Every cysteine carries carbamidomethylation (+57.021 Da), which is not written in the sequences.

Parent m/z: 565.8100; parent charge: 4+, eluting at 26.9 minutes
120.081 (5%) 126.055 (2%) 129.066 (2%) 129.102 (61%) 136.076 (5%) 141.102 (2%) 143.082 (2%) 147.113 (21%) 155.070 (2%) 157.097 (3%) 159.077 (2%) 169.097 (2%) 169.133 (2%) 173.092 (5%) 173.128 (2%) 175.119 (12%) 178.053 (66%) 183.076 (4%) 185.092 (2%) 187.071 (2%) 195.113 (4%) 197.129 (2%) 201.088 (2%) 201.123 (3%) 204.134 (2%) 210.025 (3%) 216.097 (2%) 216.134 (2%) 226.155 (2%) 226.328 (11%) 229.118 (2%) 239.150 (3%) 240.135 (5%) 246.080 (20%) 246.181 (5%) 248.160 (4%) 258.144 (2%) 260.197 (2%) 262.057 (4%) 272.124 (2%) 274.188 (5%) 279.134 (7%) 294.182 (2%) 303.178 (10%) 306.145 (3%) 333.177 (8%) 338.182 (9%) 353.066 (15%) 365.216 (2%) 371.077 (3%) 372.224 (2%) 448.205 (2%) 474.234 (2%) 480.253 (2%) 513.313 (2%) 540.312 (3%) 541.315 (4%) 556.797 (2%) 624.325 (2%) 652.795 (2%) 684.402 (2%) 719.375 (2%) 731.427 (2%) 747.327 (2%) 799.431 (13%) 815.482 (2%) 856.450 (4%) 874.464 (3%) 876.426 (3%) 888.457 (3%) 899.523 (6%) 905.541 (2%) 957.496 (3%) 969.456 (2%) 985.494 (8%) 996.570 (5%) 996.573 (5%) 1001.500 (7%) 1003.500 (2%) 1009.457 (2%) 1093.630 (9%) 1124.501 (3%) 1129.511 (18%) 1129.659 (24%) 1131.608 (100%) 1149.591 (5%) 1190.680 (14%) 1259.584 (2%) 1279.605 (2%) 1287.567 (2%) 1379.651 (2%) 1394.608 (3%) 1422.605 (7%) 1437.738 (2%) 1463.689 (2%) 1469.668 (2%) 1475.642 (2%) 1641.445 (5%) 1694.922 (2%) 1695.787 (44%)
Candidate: EADSKPVSQKPPPPAEKVEVK
How sure: very likely, 90%
Other possibilities: none found
Modified residues: none; Monoisotopic mass: 2259.2111 Da; Precursor mass error: -0.1 ppm; Share of listed intensity explained: 20%; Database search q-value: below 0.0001; Protein match: BAG family molecular chaperone regulator 3 (Bag3, A6IA08); Taxon: Rattus norvegicus; Neutral mass: 2259.211 Da; Stretches of unproven order: E1-A2, D3-K10, P14-A15, E16-E19
Assigned peaks: 129.102 (y1-H2O), 147.113 (y1), 173.092 (a2), 183.076 (b2-H2O), 201.088 (b2), 246.181 (y2), 365.216 (y10 3+), 731.427 (y6), 899.523 (y8), 996.573 (y9), 1093.630 (y10), 1149.591 (b11-H2O), 1190.680 (y11)

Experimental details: The sample was prepared from Rattus norvegicus. Visual cortex homogenized in 8 M urea, reduced, alkylated, trypsin digested, C18 cleanup; nanoLC on PepMap Neo C18 with Orbitrap Exploris 480, positive mode, DDA (90 min gradient) and DIA (60 min, variable 8 m/z windows). Recorded for this sample: strain: Brown Norway; material: visual cortex; treatment: orchiectomy. Digested with trypsin. The experiment used Orbitrap Exploris 480 as its mass spectrometer.